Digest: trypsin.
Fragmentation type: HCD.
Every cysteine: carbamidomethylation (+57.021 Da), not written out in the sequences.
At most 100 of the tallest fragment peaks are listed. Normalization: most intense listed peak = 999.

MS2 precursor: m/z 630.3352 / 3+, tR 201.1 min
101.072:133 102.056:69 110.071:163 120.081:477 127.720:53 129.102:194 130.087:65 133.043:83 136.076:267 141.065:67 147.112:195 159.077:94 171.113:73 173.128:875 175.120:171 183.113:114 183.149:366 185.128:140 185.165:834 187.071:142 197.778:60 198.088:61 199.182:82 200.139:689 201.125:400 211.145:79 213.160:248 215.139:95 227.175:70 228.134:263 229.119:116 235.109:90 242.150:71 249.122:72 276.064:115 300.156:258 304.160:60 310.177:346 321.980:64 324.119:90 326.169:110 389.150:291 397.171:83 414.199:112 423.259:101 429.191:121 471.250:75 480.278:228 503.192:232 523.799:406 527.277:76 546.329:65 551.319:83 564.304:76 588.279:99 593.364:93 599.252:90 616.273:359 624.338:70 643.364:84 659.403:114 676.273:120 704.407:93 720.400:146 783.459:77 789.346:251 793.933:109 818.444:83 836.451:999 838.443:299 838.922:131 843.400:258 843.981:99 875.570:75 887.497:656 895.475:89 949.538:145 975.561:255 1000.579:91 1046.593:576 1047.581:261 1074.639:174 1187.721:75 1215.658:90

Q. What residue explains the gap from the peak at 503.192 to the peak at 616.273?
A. Delta = 113.081; match: leucine or isoleucine (L/I) (residue mass 113.084).

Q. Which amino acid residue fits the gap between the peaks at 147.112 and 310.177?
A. The gap comes to 163.065. The residue that fits is tyrosine (Y), residue mass 163.063.

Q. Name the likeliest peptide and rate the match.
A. {"NLCDILNPLDQLGIYK": "99%"}

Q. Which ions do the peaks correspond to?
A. 836.451 = y7, 200.139 = a2, 1046.593 = y9, 523.799 = y9²⁺, 616.273 = b5, 310.177 = y2, 389.150 = int LCD, 136.076 = Imm-Y, 228.134 = b2, 843.400 = b7, 503.192 = b4, 480.278 = y4, 147.112 = y1, 129.102 = y1-H2O, 949.538 = y8, 101.072 = Imm-Q, 414.199 = int DQLG, 326.169 = int PLD, 423.259 = y3, 588.279 = a5, 593.364 = y5, 704.407 = y6-NH3, 599.252 = b5-NH3, 818.444 = y7-H2O, 133.043 = Imm-C(cam), 624.338 = prec-H2O³⁺, 130.087 = y1-NH3

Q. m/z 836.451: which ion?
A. What appears at m/z 836.451 is y7, namely the last 7 residues (DQLGIYK), charge 1+.

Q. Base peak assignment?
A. Ion y7 is the peak at m/z 836.451: the last 7 residues (DQLGIYK), charge 1+.

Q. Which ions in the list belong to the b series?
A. b2, b4, b5 and b7.